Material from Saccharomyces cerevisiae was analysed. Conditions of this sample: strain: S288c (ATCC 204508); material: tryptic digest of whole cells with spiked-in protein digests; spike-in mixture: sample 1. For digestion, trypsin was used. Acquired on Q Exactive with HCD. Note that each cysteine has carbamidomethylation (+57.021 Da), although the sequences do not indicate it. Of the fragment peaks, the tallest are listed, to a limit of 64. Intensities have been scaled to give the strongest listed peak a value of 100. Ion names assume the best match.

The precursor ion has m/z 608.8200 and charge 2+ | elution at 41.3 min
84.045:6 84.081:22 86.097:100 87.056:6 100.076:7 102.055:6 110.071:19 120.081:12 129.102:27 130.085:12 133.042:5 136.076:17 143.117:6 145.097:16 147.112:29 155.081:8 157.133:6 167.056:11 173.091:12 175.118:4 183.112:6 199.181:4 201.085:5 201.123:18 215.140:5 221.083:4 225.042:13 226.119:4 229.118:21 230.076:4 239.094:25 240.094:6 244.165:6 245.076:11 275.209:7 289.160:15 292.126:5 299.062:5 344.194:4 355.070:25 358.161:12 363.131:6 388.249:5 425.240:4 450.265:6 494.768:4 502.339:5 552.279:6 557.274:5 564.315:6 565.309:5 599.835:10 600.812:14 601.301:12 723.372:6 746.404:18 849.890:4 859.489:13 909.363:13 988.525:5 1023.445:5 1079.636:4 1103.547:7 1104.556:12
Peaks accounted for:
y1	147.11
y2	275.21
y4	502.34
y6	746.40
y7	859.49
y8	988.53
y8++	494.77
y9	1103.55
y9++	552.28
b2	229.12
b3	358.16
y1-H2O	129.10
y1-NH3	130.09
a2	201.12
immonium E-H2O	84.05
immonium K-NH3	84.08
immonium L/I	86.10
immonium N	87.06
immonium E	102.06
Candidate peptides:
  IDELEDNLKK (probable, 90%)
Formula: C52H89N13O20 | Error: -7.6 ppm | Bond coverage: 7 of 9 | Protein's organism: Saccharomyces cerevisiae | Neutral mass: 1215.625 Da | Order taken from the database: E5-D6, N7-L8